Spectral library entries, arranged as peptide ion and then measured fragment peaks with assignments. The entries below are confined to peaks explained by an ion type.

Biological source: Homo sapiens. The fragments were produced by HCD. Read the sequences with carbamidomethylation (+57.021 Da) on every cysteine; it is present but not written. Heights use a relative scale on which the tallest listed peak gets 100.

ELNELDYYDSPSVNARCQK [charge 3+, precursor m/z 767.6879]
102.055 21 a1
129.103 28 y1-18
130.086 23 y1-17
133.043 31 Imm-C(cam)
136.076 45 Imm-Y
147.113 46 y1
201.123 32 int LD-28
215.139 88 a2
216.098 17 int NE-28
225.123 31 b2-18
226.083 28 int NE-18
229.119 40 int LD
243.134 24 b2
244.093 82 int NE
251.102 17 int DY-28
258.146 29 y2-17
279.098 21 int DY
339.166 56 b3-18
340.153 14 b3-17
357.179 21 b3
358.162 18 int ELD
468.209 41 b4-18
486.223 16 b4
530.271 35 y9^2
573.787 75 y10^2
631.305 38 y11^2
712.834 53 y12^2
776.385 23 y6
794.369 80 y13^2
851.880 100 y14^2
908.420 54 y15^2
962.480 21 y8
1029.966 31 y17^2
1030.465 43 y17^2 isotope
1059.545 33 y9
Certainty: 99%

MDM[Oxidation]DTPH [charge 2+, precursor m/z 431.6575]
110.072 26 Imm-H
156.077 55 y1
219.080 29 a2
235.119 41 y2-18
247.075 53 b2
253.130 98 y2
330.113 4 b3-64
336.165 3 y3-18
354.179 21 y3
394.111 13 b3
451.194 25 y4-18
469.204 33 y4
509.140 4 b4
552.243 19 y5-64
592.179 3 b5-18
598.232 3 y5-18
616.241 66 y5
667.271 27 y6-64
713.262 12 y6-18
731.269 100 y6
Certainty: 99%